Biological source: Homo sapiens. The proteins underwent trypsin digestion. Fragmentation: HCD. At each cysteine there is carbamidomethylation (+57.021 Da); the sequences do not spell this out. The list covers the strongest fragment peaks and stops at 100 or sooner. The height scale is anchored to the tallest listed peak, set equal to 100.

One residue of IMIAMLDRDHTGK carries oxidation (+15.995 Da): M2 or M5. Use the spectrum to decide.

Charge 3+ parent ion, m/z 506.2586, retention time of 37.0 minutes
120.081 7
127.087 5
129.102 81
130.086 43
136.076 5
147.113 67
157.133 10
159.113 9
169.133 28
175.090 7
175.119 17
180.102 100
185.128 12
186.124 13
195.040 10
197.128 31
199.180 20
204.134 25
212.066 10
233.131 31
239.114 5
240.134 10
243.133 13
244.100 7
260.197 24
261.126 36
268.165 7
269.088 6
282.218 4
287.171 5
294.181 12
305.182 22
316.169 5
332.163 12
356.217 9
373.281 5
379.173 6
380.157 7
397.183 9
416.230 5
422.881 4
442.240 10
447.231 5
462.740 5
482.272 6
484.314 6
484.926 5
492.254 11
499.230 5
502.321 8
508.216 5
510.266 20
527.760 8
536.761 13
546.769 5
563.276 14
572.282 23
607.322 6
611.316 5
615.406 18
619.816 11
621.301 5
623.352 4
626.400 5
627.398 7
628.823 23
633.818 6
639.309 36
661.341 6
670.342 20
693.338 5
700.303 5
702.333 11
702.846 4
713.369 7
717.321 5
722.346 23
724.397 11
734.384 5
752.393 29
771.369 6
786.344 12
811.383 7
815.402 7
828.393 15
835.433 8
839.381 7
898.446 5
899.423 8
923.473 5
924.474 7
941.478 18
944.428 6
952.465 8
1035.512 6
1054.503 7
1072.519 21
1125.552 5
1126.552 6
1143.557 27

The modification is placed on M2, which gives IM(+15.99)IAMLDRDHTGK. b2+ at 261.126, y10++ at 572.282 and y10+ at 1143.557 can be matched with the modification on M2, but not with it on M5.

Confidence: 99%
Fragment assignments:
- 129.102: y1-H2O+
- 147.113: y1+
- 130.086: y1-NH3+
- 261.126: b2+
- 233.131: a2+
- 197.128: b2-CH4SO+
- 1143.557: y10+
- 204.134: y2+
- 572.282: y10++
- 628.823: y11++
- 305.182: y3+
- 1072.519: y9+
- 941.478: y8+
- 828.393: y7+
- 563.276: y10-H2O++
- 536.761: y9++
- 186.124: y2-H2O+
- 332.163: internal-M(+15.99)IA
- 619.816: y11-H2O++
- 442.240: y4+
- 527.760: y9-H2O++
- 1054.503: y9-H2O+
- 713.369: y6+
- 1126.552: y10-H2O+ iso1
- 484.926: precursor-CH4SO+++
- 923.473: y8-H2O+
- 693.338: y12-H2O++
- 287.171: y3-H2O+
- 316.169: internal-IAM
- 1125.552: y10-H2O+